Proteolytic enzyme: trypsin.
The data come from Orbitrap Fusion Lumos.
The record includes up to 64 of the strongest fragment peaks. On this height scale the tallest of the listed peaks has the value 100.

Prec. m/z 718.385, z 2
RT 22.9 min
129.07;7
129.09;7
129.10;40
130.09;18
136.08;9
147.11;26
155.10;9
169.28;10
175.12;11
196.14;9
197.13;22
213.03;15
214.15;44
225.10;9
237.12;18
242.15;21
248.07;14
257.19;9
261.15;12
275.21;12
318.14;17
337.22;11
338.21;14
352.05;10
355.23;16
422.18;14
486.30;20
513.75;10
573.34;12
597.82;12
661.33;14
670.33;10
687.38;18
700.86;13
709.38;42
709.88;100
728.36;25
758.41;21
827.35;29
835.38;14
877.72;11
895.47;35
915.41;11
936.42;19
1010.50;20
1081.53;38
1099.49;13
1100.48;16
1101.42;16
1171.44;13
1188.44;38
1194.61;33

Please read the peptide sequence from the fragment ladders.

The neutral mass calculated from the precursor m/z 718.385 and charge 2+ is 1434.755 Da.

In the y series, reading runs from the C-terminus and begins at water plus a proton (19.018):
y1 147.11: +128.09 = K
y2 275.21: +128.10 = K
y4 486.30: +211.09 = a gap that could be N + P
y5 573.34: +87.04 = S
y6 687.38: +114.04 = N
y7 758.41: +71.03 = A
y8 895.47: +137.06 = H
y9 1010.50: +115.03 = D
y10 1081.53: +71.03 = A
y11 1194.61: +113.08 = L/I
Difference between MH+ and the last y ion: 241.15 = a gap that could be L/I + Q

b series read N-terminus first; origin at a proton (1.007):
b2 242.15: +241.14 = a gap that could be L/I + Q
b3 355.23: +113.08 = L/I

These singly charged ions give only part of the sequence: (241.14 Da)LADHANS(211.09 Da)KK. L stands for leucine or isoleucine, which have the same mass.

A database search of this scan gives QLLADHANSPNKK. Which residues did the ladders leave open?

The gap of 241.14 is QL, calculated 241.143.
The gap of 211.09 is PN, calculated 211.096.
Peptide mass: 1434.758 Da (calculated).

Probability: 99%
Ion assignments: {"y1": 147.11, "y2": 275.21, "y4": 486.30, "y5": 573.34, "y6": 687.38, "y7": 758.41, "y8": 895.47, "y9": 1010.50, "y10": 1081.53, "y11": 1194.61, "y11(2+)": 597.82, "b2": 242.15, "b3": 355.23, "y1-18": 129.10, "y1-17": 130.09, "y2-18": 257.19, "b3-18": 337.22, "b3-17": 338.21, "b6-17": 661.33, "a2": 214.15, "precursor-18(2+)": 709.38, "precursor-17(2+)": 709.88}